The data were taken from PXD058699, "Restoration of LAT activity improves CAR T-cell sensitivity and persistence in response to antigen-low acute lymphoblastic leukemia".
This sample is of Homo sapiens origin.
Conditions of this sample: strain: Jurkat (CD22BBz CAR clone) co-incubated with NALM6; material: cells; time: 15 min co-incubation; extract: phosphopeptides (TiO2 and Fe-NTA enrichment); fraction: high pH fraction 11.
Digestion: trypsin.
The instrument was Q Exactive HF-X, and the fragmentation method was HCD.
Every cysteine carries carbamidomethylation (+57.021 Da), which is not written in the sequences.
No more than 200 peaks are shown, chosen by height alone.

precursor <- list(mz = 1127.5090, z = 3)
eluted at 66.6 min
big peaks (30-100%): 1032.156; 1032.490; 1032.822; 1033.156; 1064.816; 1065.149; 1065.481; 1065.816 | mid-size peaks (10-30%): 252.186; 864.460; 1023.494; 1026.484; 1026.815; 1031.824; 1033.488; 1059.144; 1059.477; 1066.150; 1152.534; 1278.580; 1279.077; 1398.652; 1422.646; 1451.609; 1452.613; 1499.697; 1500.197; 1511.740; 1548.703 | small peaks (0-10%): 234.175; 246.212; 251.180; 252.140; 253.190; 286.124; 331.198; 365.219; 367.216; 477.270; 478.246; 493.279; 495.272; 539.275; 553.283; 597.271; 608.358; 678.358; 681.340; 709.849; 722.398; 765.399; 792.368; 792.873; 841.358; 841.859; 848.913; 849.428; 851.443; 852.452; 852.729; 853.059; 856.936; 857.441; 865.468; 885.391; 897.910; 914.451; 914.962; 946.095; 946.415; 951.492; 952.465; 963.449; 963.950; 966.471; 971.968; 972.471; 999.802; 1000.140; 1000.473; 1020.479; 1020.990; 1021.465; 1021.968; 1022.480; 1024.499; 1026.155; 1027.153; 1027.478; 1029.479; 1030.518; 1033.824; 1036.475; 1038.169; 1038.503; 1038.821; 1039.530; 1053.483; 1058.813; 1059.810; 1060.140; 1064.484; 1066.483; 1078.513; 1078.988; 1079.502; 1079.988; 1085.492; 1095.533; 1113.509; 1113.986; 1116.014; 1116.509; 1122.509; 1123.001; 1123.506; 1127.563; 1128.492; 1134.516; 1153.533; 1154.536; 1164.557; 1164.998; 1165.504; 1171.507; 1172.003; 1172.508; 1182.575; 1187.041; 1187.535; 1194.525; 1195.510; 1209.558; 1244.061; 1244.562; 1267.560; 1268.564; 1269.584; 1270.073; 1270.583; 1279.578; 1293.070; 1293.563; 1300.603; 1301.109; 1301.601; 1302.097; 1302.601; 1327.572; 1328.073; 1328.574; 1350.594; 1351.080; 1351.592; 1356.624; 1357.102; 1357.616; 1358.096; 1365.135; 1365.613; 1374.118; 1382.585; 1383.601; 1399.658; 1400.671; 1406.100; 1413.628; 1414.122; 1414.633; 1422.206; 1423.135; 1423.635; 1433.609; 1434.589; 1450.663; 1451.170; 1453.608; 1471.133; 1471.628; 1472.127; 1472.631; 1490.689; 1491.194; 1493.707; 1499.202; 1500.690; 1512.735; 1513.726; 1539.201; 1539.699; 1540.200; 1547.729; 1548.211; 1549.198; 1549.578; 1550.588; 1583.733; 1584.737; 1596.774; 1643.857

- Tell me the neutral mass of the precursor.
  From (m/z − 1.00728) × 3 we get 3379.505 Da.

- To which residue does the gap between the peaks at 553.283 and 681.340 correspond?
  The gap equals 128.057 and corresponds to glutamine (Q), which has a residue mass of 128.059.

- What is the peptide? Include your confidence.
    GMPPGLQGQSVSSGSSEIK[+4.0251]S[+79.9663]DDEGDENLQDTK[+4.0251] (high, 99%)

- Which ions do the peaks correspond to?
  234.175 y2-H2O, 252.186 y2, 253.190 y2 iso1, 286.124 b3, 365.219 internal PPGL, 367.216 y3, 478.246 y4-NH3, 493.279 internal PPGLQ, 495.272 y4, 553.283 b6, 608.358 y5, 681.340 b7, 722.398 y6, 792.368 y14-H3PO4++, 792.873 y14-H3PO4++ iso1, 841.358 y14++, 841.859 y14++ iso1, 848.913 y15-H3PO4++, 851.443 y7, 852.452 y7 iso1, 897.910 y15++, 966.471 y8, 1023.494 y9, 1024.499 y9 iso1, 1064.816 y30+++, 1065.149 y30+++ iso1, 1065.481 y30+++ iso2, 1065.816 y30+++ iso3, 1116.014 y21-H3PO4++, 1116.509 y21-H3PO4++ iso1, 1134.516 y10-H2O, 1152.534 y10, 1153.533 y10 iso1, 1154.536 y10 iso2, 1164.998 y21++, 1165.504 y21++ iso1, 1209.558 b13-NH3, 1267.560 y11, 1268.564 y11 iso1, 1301.601 y25-H3PO4++, 1302.097 y25-H3PO4++ iso1, 1302.601 y25-H3PO4++ iso2, 1350.594 y25++, 1382.585 y12, 1406.100 y26-NH3++, 1451.609 y13-H3PO4, 1452.613 y13-H3PO4 iso1, 1453.608 y13-H3PO4 iso2, 1499.202 y29-H3PO4++, 1499.697 y29-H3PO4++ iso1, 1500.197 y29-H3PO4++ iso2, 1500.690 y29-H3PO4++ iso3, 1539.201 y29-H2O++, 1539.699 y29-H2O++ iso1, 1540.200 y29-H2O++ iso2, 1547.729 y30-H3PO4++, 1548.211 y29++, 1548.703 y29++ iso1, 1549.198 y29++ iso2, 1549.578 y13, 1550.588 y13 iso1, 1583.733 y14-H3PO4, 1584.737 y14-H3PO4 iso1